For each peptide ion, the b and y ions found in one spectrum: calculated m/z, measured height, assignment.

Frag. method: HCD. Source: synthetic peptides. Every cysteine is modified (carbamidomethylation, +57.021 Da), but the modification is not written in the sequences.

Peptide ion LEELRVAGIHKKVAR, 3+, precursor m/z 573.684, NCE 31
175.119 47 y1+
243.134 17 b2+
246.156 7 y2+
301.211 13 y5++
345.224 27 y3+
369.740 80 y6++
370.719 3 b6++
473.319 100 y4+
539.846 7 y10++
559.819 37 b10++
601.414 87 y5+
623.867 80 b11++
674.438 13 y12++
687.914 13 b12++
738.473 17 y6+
738.960 40 y13++
772.967 10 b14++
803.481 40 y14++
811.467 10 b7+
868.489 30 b8+
981.573 83 b9+
1118.632 17 b10+

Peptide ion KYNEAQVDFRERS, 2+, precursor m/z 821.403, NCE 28
262.151 18 y2+
292.166 3 b2+
391.194 6 y3+
406.208 2 b3+
535.251 11 b4+
547.295 4 y4+
554.281 16 y9++
606.288 7 b5+
618.802 4 y10++
675.823 14 y11++
694.363 100 y5+
734.347 5 b6+
757.355 24 y12++
768.881 79 b12++
809.390 11 y6+
833.415 10 b7+
908.458 4 y7+
948.442 81 b8+
1036.517 3 y8+
1107.554 8 y9+
1380.654 3 b11+

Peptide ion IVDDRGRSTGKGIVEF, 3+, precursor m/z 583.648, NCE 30
166.086 87 y1+
213.160 9 b2+
295.129 15 y2+
328.187 2 b3+
394.197 6 y3+
406.722 6 b7++
593.320 15 b11++
599.315 2 b5+
621.831 26 b12++
653.865 7 y12++
678.373 76 b13++
711.378 6 y13++
727.907 100 b14++
768.892 6 y14++
792.429 69 b15++
818.426 4 y15++

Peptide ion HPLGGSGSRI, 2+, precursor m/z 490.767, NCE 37
132.102 1 y1+
235.119 51 b2+
348.203 2 b3+
422.238 5 y9++
425.220 47 b9++
432.257 2 y4+
519.289 1 y5+
576.310 6 y6+
633.331 100 y7+
746.416 53 y8+
843.468 59 y9+

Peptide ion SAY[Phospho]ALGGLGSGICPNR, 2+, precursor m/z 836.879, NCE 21
175.119 5 y1+
386.215 59 y3+
402.106 18 b3+
473.143 31 b4+
546.245 74 y4+
586.227 37 b5+
643.249 8 b6+
700.270 8 b7+
716.351 19 y6+
757.845 16 y14++
803.383 25 y7+
813.354 50 b8+
860.404 100 y8+
870.376 18 b9+
957.408 7 b10+
1030.510 41 y10+
1087.531 75 y11+
1127.513 41 b12+
1200.615 25 y12+
1271.652 9 y13+
1287.544 29 b13+

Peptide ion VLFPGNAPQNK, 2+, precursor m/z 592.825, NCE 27
147.113 3 y1+
213.160 60 b2+
261.156 3 y2+
360.228 10 b3+
413.214 71 y8++
486.267 17 y4+
486.749 76 y9++
557.304 4 y5+
671.347 3 y6+
699.382 1 b7+
728.369 11 y7+
825.421 100 y8+
972.490 21 y9+

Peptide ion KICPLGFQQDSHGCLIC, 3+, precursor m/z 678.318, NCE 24
179.048 100 y1+
292.133 13 y2+
402.217 3 b3+
612.354 2 b5+
669.375 3 b6+
706.343 1 b12++
734.854 1 b13++
814.869 19 b14++
816.444 2 b7+
871.411 58 b15++
927.953 94 b16++
961.387 1 y8+

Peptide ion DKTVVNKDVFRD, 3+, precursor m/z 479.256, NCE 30
134.045 3 y1+
244.129 28 b2+
268.645 1 y4++
290.146 5 y2+
345.177 13 b3+
390.206 18 y6++
393.229 2 b7++
437.214 34 y3+
444.245 19 b4+
447.227 23 y7++
450.743 10 b8++
496.762 39 y8++
536.283 52 y4+
543.314 10 b5+
546.296 30 y9++
596.820 100 y10++
651.310 84 y5+
657.357 9 b6+
660.867 3 y11++
779.405 16 y6+
785.452 2 b7+
893.448 17 y7+
992.516 12 y8+

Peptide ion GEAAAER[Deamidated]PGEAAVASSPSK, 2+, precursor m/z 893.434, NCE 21
258.108 3 b3+
329.146 7 b4+
331.198 7 y3+
400.183 14 b5+
418.230 6 y4+
505.262 5 y5+
529.225 28 b6+
576.299 11 y6+
629.325 2 y13++
675.367 3 y7+
686.310 41 b7+
693.847 3 y14++
729.365 7 y15++
746.404 3 y8+
764.884 7 y16++
800.402 6 y17++
817.441 5 y9+
969.427 3 b10+
1003.505 2 y11+
1040.464 2 b11+
1100.558 100 y12+
1111.501 2 b12+
1210.570 6 b13+
1257.643 13 y13+
1281.607 3 b14+
1368.639 3 b15+
1386.686 8 y14+
1455.671 2 b16+
1457.723 4 y15+

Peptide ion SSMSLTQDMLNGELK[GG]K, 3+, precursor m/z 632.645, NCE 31
147.113 66 y1+
175.071 30 b2+
306.112 7 b3+
389.251 31 y2+
393.144 12 b4+
401.725 4 y6++
502.335 23 y3+
506.228 7 b5+
607.276 4 b6+
631.377 10 y4+
645.330 5 y10++
688.399 59 y5+
695.853 27 y11++
752.395 15 y12++
795.911 17 y13++
802.442 100 y6+
850.361 20 b8+
861.432 8 y14++
915.526 39 y7+
1046.566 15 y8+
1161.593 27 y9+
1289.652 7 y10+
1390.699 8 y11+